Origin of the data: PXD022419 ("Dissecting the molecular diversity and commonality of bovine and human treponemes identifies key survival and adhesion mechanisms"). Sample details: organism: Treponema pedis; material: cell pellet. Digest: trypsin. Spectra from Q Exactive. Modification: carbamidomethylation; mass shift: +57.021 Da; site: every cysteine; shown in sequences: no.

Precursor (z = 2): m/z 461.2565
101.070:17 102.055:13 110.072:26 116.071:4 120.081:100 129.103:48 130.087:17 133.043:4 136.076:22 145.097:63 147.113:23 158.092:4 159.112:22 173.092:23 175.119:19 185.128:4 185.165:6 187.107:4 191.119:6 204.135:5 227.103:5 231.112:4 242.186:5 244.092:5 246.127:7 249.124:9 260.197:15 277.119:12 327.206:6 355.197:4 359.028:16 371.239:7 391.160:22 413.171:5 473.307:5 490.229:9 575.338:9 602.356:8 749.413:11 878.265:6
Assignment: TAFENVIK [99%]
Theoretical neutral mass: 920.4967 Da | Mass error: +1.9 ppm | Share of listed intensity explained: 65% | Protein: Uncharacterized protein (HMPREF9195_01735, A0AA87NPM8) | Precursor neutral mass: 920.498 Da | Residues whose order the peaks leave open: T1-A2, N5-V6
Peak labels:
- imm F, 120.081
- a(2), 145.097
- y(1)-H2O, 129.103
- b(2), 173.092
- y(1), 147.113
- internal FEN, 391.160
- y(1)-NH3, 130.087
- y(2), 260.197
- imm E, 102.055
- internal FE, 277.119
- y(6), 749.413
- internal FENV, 490.229
- internal FE-CO, 249.124
- y(5), 602.356
- internal EN, 244.092
- y(2)-H2O, 242.186
- y(4), 473.307